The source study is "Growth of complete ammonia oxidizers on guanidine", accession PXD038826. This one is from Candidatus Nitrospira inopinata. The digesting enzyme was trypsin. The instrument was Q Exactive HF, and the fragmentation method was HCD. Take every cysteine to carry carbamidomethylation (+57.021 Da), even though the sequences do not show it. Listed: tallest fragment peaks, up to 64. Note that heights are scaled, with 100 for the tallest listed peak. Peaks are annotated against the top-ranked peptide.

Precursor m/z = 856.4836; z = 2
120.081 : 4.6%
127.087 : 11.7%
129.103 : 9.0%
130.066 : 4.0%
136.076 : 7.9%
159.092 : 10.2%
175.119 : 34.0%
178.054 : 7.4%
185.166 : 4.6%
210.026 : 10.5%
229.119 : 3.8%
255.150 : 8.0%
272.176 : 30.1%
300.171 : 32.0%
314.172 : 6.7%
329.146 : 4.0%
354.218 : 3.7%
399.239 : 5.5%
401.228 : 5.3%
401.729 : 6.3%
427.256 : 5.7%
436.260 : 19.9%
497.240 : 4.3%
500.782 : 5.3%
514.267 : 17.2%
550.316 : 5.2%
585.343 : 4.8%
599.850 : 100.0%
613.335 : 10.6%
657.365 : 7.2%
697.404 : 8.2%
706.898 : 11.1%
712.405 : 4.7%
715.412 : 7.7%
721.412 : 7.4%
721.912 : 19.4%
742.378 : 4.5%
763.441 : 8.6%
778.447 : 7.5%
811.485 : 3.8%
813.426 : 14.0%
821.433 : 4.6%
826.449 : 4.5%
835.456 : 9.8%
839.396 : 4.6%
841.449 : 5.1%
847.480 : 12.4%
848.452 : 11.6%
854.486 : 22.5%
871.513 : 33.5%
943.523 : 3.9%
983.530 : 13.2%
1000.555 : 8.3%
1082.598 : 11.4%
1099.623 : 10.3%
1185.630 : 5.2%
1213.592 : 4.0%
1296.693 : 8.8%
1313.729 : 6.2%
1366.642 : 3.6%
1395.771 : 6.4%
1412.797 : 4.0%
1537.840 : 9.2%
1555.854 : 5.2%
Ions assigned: y1 +R 175.12 | y8 871.51 | y8^2 436.26 | y9 +E 1000.56 | y9^2 500.78 | y10 +V 1099.62 | y10^2 550.32 | y11^2 +V 599.85 | y12 +D 1313.73 | y12^2 657.37 | y13 +V 1412.80 | y13^2 706.90 | y14^2 +L 763.44 | b2 +WL 300.17 | b3 +V 399.24 | b4 +D 514.27 | b5 +V 613.34 | b6 +V 712.41 | b7 +E 841.45 | b14 1537.84 | y8-NH3 854.49 | y8-H2O^2 427.26 | y9-NH3 983.53 | y10-NH3 1082.60 | y12-NH3 1296.69 | y13-NH3 1395.77 | a2 272.18 | a5 585.34 | parent-H2O^2 847.48 | internal VE 229.12 | internal VDV 314.17 | internal PSGS 329.15 | imm W 159.09
Peptide call: WLVDVVEPSGSVLRR
ID confidence: 0.99
Molecular formula: C77H126N22O22 | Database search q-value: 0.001 | Taxon: Candidatus Nitrospira | Precursor neutral mass: 1710.953 Da